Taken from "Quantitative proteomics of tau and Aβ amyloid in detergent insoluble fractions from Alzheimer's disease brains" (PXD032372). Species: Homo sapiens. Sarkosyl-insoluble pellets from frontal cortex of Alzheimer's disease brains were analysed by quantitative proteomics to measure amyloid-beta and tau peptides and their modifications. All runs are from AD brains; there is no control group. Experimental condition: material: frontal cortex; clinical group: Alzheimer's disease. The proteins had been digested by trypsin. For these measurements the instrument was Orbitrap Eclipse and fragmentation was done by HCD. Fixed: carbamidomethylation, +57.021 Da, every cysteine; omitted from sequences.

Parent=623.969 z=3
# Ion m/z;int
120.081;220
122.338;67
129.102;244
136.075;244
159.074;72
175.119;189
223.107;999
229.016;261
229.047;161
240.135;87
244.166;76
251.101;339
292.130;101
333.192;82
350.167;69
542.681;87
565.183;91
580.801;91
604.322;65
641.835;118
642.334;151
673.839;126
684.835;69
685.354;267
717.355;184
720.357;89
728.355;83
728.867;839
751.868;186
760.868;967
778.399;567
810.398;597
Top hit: SYVSSGEMM(ox)VGGLAPGRR 55%; or SYVSSGEM(ox)MVGGLAPGRR 35%
Too few site-determining ions to place the modification firmly.
Protein's organism: Homo sapiens | Observed mass: 1868.885 Da
Identified fragments (top candidate): 136.075 (Imm-Y); 175.119 (y1+); 223.107 (a2+); 251.101 (b2+); 350.167 (b3+); 580.801 (y11++); 641.835 (y13-CH4SO++); 642.334 (y13-CH4SO++ isotope); 673.839 (y13++); 685.354 (y14-CH4SO++); 717.355 (y14++); 728.867 (y15-CH4SO++); 751.868 (y15-H2O++); 760.868 (y15++); 778.399 (y16-CH4SO++); 810.398 (y16++)